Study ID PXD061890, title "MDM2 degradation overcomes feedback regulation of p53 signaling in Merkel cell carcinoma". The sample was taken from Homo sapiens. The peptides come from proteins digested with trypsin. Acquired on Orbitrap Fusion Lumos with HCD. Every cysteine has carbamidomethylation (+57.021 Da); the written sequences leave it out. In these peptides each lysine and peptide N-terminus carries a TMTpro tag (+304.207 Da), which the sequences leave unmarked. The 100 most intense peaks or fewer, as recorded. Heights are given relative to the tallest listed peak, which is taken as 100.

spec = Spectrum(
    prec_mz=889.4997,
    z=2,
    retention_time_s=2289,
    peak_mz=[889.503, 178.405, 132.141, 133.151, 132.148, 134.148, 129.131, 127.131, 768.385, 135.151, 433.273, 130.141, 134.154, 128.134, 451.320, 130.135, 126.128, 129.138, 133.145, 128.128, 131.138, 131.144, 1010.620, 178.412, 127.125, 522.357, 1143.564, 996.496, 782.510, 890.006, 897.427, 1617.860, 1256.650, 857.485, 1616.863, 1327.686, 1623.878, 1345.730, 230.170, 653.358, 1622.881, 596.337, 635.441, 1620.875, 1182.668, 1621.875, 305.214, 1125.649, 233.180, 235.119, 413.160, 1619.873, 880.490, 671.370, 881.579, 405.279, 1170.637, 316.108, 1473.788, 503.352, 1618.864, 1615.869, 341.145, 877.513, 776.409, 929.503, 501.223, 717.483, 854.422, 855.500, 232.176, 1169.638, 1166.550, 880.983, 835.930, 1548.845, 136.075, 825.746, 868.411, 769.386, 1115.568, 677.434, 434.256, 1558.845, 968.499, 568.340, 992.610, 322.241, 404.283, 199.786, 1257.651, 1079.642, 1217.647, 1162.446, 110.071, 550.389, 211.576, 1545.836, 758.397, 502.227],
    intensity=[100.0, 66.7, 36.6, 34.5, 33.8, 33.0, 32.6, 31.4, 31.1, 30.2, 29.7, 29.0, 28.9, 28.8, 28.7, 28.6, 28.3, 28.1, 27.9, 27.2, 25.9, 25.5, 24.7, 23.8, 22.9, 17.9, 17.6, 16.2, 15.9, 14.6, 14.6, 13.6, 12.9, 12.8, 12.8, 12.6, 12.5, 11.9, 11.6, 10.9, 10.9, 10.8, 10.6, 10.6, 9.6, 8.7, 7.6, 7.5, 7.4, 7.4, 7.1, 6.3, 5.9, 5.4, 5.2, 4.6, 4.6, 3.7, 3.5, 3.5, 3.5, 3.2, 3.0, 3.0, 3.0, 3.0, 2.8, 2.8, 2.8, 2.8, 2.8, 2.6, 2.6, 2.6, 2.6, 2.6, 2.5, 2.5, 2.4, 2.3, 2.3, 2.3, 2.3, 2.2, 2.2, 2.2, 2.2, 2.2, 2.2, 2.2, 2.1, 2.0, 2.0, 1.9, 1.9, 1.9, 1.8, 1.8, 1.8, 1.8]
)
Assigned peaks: 451.32: y1; 522.36: y2; 635.44: y3; 782.51: y4; 881.58: y5; 1010.62: y6; 1125.65: y7; 1182.67: y8; 1345.73: y9; 433.27: b1; 596.34: b2; 653.36: b3; 768.39: b4; 897.43: b5; 996.50: b6; 1143.56: b7; 1256.65: b8; 1327.69: b9; 992.61: y6-H2O; 405.28: a1; 568.34: a2; 968.50: a6; 1115.57: a7; 880.49: prec-H2O(2+); 889.50: prec(2+); 136.08: Y immonium; 305.21: intact tag; 126.13: tag reporter; 127.13: tag reporter; 127.13: tag reporter; 128.13: tag reporter; 128.13: tag reporter; 129.13: tag reporter; 129.14: tag reporter; 130.14: tag reporter; 130.14: tag reporter; 131.14: tag reporter; 131.14: tag reporter; 132.14: tag reporter; 132.15: tag reporter; 133.15: tag reporter; 133.15: tag reporter; 134.15: tag reporter; 134.15: tag reporter; 135.15: tag reporter; 769.39: b4 13C; 890.01: prec(2+) 13C; 1257.65: b8 13C
Candidates, best first:
1. QYGN[Deamidated]EVFLAK (confidence 99%)
Modifications: deamidation on N4
Elemental formula: C70[13C]14H130N14[15N]4O23
Share of listed intensity explained: 76%
Cleavages seen: 9 of 9
From protein: T-complex protein 1 subunit theta (CCT8, P50990)
Position in protein: 172-181
Protein's organism: Homo sapiens